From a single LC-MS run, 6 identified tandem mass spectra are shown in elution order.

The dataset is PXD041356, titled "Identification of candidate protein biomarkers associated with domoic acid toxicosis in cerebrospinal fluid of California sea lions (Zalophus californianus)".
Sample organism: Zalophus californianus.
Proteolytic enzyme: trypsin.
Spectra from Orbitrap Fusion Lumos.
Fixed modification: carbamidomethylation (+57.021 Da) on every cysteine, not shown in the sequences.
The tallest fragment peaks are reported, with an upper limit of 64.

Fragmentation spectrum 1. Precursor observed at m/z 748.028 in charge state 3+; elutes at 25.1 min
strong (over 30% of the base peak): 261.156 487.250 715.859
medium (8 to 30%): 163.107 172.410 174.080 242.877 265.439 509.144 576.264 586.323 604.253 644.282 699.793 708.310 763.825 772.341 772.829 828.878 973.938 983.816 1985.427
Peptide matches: {"SNQHHPAEGTNNQQLVPENK": "90%"}
Taxon: Zalophus californianus; Order not shown by the fragments: S1-H5, P6-A7, E8-N12, Q14-L15, P17-E18, N19-K20
Peak labels: 261.156 [y2], 487.250 [y4], 576.264 [a5], 586.323 [y5], 604.253 [b5], 644.282 [b12(2+)], 699.793 [b13-17(2+)], 708.310 [b13(2+)], 763.825 [b14-17(2+)], 772.341 [b7], 828.878 [b15(2+)]

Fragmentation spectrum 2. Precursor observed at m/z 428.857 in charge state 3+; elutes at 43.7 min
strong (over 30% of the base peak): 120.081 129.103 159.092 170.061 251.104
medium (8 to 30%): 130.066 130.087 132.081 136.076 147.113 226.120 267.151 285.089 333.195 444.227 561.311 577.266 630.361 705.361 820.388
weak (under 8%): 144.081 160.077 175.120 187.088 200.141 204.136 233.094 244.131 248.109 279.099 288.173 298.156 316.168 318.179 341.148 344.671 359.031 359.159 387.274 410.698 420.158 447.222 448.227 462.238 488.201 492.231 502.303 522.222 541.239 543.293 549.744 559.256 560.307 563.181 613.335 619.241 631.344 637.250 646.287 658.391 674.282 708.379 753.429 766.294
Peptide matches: {"WDYDKDEWK": "99%"}
Order not shown by the fragments: none
Peak labels: 129.103 [y1-18], 130.087 [y1-17], 136.076 [imm Y], 147.113 [y1], 159.092 [imm W], 316.168 [y2-17], 333.195 [y2], 344.671 [y5-17(2+)], 359.159 [int DKD], 410.698 [y6(2+)], 444.227 [y3-18], 462.238 [y3], 488.201 [int DKDE], 492.231 [y7(2+)], 522.222 [int DYDK], 549.744 [y8(2+)], 559.256 [y4-18], 577.266 [y4], 705.361 [y5], 820.388 [y6]

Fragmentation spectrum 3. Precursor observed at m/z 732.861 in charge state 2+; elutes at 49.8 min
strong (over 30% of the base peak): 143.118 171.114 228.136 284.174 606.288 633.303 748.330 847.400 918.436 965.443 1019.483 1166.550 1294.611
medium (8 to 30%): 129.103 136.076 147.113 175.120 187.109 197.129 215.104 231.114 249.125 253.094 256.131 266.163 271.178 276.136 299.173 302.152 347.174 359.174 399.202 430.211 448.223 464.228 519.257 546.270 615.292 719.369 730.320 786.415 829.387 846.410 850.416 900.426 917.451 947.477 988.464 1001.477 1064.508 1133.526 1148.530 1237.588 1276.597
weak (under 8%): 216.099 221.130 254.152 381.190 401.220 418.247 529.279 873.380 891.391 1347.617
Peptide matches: {"AVGAFTAVDSFDHK": "99%"}
Taxon: Zalophus californianus; Order not shown by the fragments: A1-V2
Peak labels: 129.103 [y1-18], 143.118 [a2], 147.113 [y1], 171.114 [b2], 187.109 [int VD-28], 215.104 [int VD], 221.130 [int FT-28], 228.136 [b3], 231.114 [int FT-18], 249.125 [int FT], 253.094 [int DH], 266.163 [y2-18], 271.178 [a4], 276.136 [int GAF], 284.174 [y2], 299.173 [b4], 381.190 [y3-18], 399.202 [y3], 529.279 [b6-18], 546.270 [y4], 615.292 [y5-18], 633.303 [y5], 730.320 [y6-18], 748.330 [y6], 829.387 [y7-18], 847.400 [y7], 900.426 [y8-18], 918.436 [y8], 1001.477 [y9-18], 1019.483 [y9], 1166.550 [y10], 1237.588 [y11], 1276.597 [y12-18], 1294.611 [y12]
Likely co-fragmented peptide: APSAHPEGVASEVDMLSSQER, 3+, precursor 733.01. Ions: 175.120 [y1], 256.131 [b3], 464.228 [b5], 519.257 [y4], 606.288 [y5], 719.369 [y6], 846.410 [b9], 850.416 [y7], 917.451 [b10], 965.443 [y8], 1064.508 [y9], 1133.526 [b12], 1347.617 [b14]

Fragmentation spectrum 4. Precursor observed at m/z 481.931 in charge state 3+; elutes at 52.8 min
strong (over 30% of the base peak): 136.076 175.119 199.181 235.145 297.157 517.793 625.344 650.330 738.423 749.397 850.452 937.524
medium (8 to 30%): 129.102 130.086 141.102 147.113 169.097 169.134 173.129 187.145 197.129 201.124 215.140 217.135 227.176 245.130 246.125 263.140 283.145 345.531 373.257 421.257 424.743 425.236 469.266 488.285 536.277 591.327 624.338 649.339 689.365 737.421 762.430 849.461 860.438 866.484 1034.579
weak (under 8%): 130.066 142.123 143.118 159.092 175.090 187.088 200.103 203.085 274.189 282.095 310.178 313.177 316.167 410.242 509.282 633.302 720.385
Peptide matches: {"VYFPAQIHDVVR": "99%"}
Taxon: Zalophus californianus; Order not shown by the fragments: V1-Y2
Peak labels: 136.076 [imm Y], 141.102 [int PA-28], 169.097 [int PA], 175.119 [y1], 200.103 [int AQ], 235.145 [a2], 245.130 [b2-18], 263.140 [b2], 274.189 [y2], 297.157 [int PAQ], 313.177 [y5(2+)], 316.167 [int FPA], 345.531 [y9(3+)], 373.257 [y3], 410.242 [int PAQI], 424.743 [y7-18(2+)], 425.236 [y7-17(2+)], 469.266 [y8(2+)], 488.285 [y4], 509.282 [y9-17(2+)], 517.793 [y9(2+)], 591.327 [y10(2+)], 625.344 [y5], 738.423 [y6], 849.461 [y7-17], 866.484 [y7], 937.524 [y8], 1034.579 [y9]

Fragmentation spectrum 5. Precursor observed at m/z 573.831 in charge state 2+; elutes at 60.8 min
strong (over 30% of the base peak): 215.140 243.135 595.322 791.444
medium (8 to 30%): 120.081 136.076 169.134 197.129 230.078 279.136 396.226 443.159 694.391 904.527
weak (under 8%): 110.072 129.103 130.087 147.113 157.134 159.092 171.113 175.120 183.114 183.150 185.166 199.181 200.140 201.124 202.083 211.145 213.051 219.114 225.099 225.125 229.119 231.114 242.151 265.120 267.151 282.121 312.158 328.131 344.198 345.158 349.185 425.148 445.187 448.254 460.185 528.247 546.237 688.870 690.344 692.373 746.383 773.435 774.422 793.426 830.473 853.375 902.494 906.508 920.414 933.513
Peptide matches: {"EIIPVFVSSR": "99%"}
Taxon: Zalophus californianus; Order not shown by the fragments: E1-I2
Peak labels: 120.081 [imm F], 169.134 [int PV-28], 175.120 [y1], 183.150 [int IP-28], 197.129 [int PV], 211.145 [int IP], 215.140 [a2], 225.125 [b2-18], 243.135 [b2], 344.198 [int PVF], 349.185 [y3], 396.226 [y7(2+)], 448.254 [y4], 595.322 [y5], 694.391 [y6], 773.435 [y7-18], 774.422 [y7-17], 791.444 [y7], 904.527 [y8]

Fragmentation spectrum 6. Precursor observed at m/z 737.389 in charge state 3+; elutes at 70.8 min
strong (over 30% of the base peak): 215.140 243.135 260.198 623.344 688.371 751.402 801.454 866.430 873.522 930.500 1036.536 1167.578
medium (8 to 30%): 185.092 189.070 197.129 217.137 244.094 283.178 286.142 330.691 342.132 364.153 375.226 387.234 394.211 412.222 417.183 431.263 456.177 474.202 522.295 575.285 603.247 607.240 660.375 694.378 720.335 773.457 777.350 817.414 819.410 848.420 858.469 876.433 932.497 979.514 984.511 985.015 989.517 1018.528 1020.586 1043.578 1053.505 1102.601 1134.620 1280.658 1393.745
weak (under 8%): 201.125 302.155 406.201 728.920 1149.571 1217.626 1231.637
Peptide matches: {"LEPGKEYLIMGLDGATFDLK": "99%"}
Taxon: Zalophus californianus; Order not shown by the fragments: L1-E2, P3-Y7, L19-K20
Peak labels: 189.070 [int MG], 215.140 [a2], 243.135 [b2], 244.094 [int DGA], 260.198 [y2], 283.178 [int PGK], 286.142 [int GLD], 302.155 [int IMG], 364.153 [int TFD], 375.226 [y3], 406.201 [int EYL], 412.222 [int EPGK], 417.183 [int MGLD], 522.295 [y4], 575.285 [y11-18(2+)], 623.344 [y5], 688.371 [y13-18(2+)], 694.378 [y6], 751.402 [y7], 817.414 [b7], 848.420 [y8-18], 866.430 [y8], 930.500 [b8], 979.514 [y9], 984.511 [y18(2+)], 985.015 [y18(2+) isotope], 1018.528 [y10-18], 1036.536 [y10], 1043.578 [b9], 1149.571 [y11-18], 1167.578 [y11], 1231.637 [b11], 1280.658 [y12], 1393.745 [y13]